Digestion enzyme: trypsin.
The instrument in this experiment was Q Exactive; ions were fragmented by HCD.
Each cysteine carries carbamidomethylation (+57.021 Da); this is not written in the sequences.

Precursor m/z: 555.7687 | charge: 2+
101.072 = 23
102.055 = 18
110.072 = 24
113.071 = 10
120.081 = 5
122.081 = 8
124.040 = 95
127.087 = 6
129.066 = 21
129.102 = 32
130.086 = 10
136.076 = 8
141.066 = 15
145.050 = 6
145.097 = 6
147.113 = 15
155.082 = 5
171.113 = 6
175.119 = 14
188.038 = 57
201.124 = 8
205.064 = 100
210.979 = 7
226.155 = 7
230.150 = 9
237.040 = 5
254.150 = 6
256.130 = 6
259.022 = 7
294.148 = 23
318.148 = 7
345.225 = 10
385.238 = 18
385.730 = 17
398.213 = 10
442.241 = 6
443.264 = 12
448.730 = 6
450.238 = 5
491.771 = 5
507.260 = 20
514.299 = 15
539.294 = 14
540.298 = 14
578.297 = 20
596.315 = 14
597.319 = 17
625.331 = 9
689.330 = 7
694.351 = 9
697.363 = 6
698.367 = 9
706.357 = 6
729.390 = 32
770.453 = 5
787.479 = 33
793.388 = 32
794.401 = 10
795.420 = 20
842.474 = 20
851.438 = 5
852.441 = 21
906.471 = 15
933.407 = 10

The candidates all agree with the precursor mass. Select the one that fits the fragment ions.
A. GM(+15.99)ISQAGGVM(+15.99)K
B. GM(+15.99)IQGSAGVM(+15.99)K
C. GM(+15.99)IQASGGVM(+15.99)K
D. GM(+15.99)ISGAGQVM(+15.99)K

Best fit: A
Count of matched b and y ions: 10 for A, 7 for B, 8 for C and 8 for D.

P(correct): 0.99
Labelled peaks:
imm. Q 101.072
y1-18 129.102
y1-17 130.086
b2-64 141.066
y1 147.113
b2 205.064
y2-64 230.150
b3-64 254.150
y2 294.148
b3 318.148
y5-64 443.264
y4 450.238
y5 507.260
y6-64 514.299
y6 578.297
y7-17 689.330
y7 706.357
y8-64 729.390
y8 793.388
y9-64 842.474
y9 906.471